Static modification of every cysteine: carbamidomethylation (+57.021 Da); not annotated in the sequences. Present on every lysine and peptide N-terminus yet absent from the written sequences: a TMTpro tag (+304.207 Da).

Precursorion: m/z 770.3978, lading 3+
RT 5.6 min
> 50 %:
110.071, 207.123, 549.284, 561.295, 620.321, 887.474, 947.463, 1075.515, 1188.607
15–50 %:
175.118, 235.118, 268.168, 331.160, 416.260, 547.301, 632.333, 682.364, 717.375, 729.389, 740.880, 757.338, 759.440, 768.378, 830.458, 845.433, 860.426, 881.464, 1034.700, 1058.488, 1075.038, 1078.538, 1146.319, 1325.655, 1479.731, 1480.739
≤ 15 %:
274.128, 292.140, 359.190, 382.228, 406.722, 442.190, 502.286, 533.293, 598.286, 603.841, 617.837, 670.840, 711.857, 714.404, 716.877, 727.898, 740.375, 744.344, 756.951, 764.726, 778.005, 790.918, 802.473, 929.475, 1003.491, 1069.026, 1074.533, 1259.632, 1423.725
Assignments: 1075.515 -> y9, 561.295 -> b8 2+, 947.463 -> y8, 549.284 -> b2, 110.071 -> H immonium, 207.123 -> internal PH-CO, 1188.607 -> y10, 620.321 -> b3, 887.474 -> b6, 830.458 -> b5, 1480.739 -> y13 isotope, 729.389 -> y6, 175.118 -> y1, 1479.731 -> y13, 235.118 -> internal PH, 416.260 -> y3, 1058.488 -> y9-NH3, 860.426 -> y7, 632.333 -> y5, 740.880 -> y13 2+ isotope, 1325.655 -> y11, 717.375 -> b4, 845.433 -> y15 2+, 790.918 -> b12 2+, 442.190 -> internal PSEQ, 929.475 -> y17-H2O 2+, 764.726 -> p-NH3 3+, 740.375 -> y13 2+, 711.857 -> y12 2+, 292.140 -> internal GPH, 716.877 -> b11-NH3 2+, 617.837 -> b9 2+
What it could be:
  EDAPIGPHLQSMPSEQIR 0.99
Modifications: only the fixed ones
Calculated mass: 2308.1806 Da
Mass error: -3.9 ppm
Matched intensity: 69%
Bond coverage: 14 of 17
Species: Homo sapiens
Neutral mass: 2308.172 Da

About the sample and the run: Sample organism: Homo sapiens. enzyme=trypsin. Recorded with HCD fragmentation (instrument: Orbitrap Astral).